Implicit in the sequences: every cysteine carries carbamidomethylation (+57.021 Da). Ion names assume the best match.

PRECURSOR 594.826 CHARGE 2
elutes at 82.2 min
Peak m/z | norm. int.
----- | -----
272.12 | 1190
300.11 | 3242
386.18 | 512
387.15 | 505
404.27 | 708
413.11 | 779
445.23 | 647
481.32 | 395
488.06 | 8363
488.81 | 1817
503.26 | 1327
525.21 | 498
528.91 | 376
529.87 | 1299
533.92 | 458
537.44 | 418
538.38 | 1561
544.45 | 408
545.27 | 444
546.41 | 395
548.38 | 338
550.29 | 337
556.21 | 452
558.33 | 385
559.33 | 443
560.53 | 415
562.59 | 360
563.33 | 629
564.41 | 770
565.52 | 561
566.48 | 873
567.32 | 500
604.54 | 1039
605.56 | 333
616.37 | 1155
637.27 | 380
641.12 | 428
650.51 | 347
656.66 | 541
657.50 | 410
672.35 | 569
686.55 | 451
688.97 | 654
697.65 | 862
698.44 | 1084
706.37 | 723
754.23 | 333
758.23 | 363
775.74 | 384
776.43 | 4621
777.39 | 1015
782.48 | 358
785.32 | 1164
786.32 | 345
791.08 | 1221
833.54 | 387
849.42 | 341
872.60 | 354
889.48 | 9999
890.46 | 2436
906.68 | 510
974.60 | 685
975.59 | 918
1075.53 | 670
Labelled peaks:
y3+	404.27
y4+	503.26
y5+	616.37
y6+	776.43
y7+	889.48
y7++	445.23
y8+	1075.53
y8++	538.38
b2+	300.11
b6+	785.32
y3-H2O+	386.18
a2+	272.12
a4+	545.27
y6+ M+1	777.39
b6+ M+1	786.32
y7+ M+1	890.46
Likeliest peptide: IWLCLVQEK
Conf.: 0.99
Close rivals: none in contention
PTMs: only the fixed ones
Formula: C55H89N13O14S
Monoisotopic mass: 1187.6373 Da
Intensity explained: 47%
Cleavages seen: 6 of 8

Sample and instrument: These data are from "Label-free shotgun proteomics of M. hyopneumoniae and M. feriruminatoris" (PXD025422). Species in the dataset: Mesomycoplasma hyopneumoniae 232 and Mycoplasma feriruminatoris. Experimental condition: strain: 232; material: cells; medium: Hayflick medium without glucose with 0.5% sodium pyruvate; time: 48 h growth. The proteins underwent trypsin digestion. Which instrument and fragmentation? LTQ Orbitrap Velos and CID. Fragment masses are of low resolution, good to about 0.5 m/z.